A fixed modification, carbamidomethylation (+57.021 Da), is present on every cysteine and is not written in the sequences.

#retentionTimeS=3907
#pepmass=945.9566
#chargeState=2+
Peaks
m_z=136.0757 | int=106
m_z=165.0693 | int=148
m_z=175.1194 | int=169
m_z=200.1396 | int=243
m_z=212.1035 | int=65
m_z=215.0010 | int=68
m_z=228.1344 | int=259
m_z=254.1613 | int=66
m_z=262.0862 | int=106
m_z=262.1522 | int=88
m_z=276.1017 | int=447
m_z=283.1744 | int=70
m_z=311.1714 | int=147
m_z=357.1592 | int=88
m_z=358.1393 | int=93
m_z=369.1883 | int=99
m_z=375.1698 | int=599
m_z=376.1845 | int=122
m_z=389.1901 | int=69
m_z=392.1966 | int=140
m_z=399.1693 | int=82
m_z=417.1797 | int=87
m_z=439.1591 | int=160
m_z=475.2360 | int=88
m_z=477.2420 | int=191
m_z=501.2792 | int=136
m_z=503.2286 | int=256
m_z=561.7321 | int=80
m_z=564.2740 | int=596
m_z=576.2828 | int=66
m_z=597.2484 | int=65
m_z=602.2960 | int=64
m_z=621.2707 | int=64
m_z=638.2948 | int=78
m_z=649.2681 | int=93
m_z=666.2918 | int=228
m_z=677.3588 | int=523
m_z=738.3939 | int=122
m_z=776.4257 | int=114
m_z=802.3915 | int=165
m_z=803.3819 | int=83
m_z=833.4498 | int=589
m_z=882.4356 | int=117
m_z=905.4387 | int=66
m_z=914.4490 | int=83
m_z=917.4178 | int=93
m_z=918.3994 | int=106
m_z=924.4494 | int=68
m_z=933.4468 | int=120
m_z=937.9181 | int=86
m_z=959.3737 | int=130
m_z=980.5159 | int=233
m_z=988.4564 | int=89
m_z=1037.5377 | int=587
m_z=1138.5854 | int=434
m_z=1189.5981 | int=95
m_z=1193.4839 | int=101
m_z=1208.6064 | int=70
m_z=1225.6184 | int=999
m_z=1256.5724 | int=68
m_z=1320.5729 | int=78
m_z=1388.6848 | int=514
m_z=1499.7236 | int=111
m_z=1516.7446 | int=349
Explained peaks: 175.1194: y1 +R, 262.1522: y2 +S, 477.2420: y4 +TN, 564.2740: y5 +S, 677.3588: y6 +L, 776.4257: y7 +V, 833.4498: y8 +G, 980.5159: y9 +F, 1037.5377: y10 +G, 1138.5854: y11 +T, 1225.6184: y12 +S, 1388.6848: y13 +Y, 1516.7446: y14 +Q, 228.1344: b2 +NL, 375.1698: b3 +M[Oxidation], 503.2286: b4 +Q, 666.2918: b5 +Y, 1499.7236: y14-NH3, 311.1714: b3-CH4SO, 357.1592: b3-H2O, 358.1393: b3-NH3, 602.2960: b5-CH4SO, 649.2681: b5-NH3, 200.1396: a2, 475.2360: a4, 638.2948: a5, 276.1017: internal M[Oxidation]Q, 136.0757: immonium Y
Proposed peptides:
1. NLM[Oxidation]QYSTGFGVLSTNSR - near certain
Molecular formula: C80H127N23O28S; Monoisotopic mass: 1889.8942 Da; Protein match: Uncharacterized protein (Esi_0039_0042, D7FZW7); Location: 66-82; Species: Ectocarpus siliculosus; Neutral mass: 1889.899 Da

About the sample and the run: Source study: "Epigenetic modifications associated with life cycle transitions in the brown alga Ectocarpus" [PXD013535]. Organism of origin: Ectocarpus siliculosus. Proteolytic enzyme: trypsin. The peptide ions were fragmented by HCD; the mass spectrometer was Q Exactive HF-X.